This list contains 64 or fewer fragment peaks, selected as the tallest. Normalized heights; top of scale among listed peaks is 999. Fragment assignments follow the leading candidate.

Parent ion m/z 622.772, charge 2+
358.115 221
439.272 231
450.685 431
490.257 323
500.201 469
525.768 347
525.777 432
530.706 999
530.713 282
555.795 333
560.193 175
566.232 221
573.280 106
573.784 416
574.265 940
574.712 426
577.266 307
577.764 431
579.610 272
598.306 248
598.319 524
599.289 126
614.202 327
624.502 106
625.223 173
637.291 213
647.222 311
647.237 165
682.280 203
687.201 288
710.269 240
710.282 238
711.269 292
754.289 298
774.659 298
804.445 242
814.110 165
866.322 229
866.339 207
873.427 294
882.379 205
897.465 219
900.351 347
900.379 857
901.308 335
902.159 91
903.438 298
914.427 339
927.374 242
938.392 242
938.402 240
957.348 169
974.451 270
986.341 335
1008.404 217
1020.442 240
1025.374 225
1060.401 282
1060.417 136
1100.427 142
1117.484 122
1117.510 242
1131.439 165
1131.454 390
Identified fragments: [(647.222, "y4"), (900.379, "y6"), (450.685, "y6(2+)"), (1060.417, "y7"), (530.706, "y7(2+)"), (1131.454, "y8"), (566.232, "y8(2+)"), (598.319, "b5"), (938.392, "b7"), (573.784, "precursor-H3PO4(2+)")]
Top hit: IAC(+57.02)PRPY(+79.97)C(+57.02)K [0.98]
Chemical formula: C50H82N15O16PS2; Calculated mass: 1243.5243 Da; Share of listed intensity explained: 24%; Cleavages seen: 5 of 8; From protein: Type 1 phosphatidylinositol 4,5-bisphosphate 4-phosphatase (PIP4P1, Q86T03)

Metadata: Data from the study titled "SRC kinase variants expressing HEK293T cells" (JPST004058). Organism(s): Homo sapiens. Sample details: strain: HEK293T; material: cell lysate; extract: TiO2 phosphopeptide enrichment. Digestion: trypsin.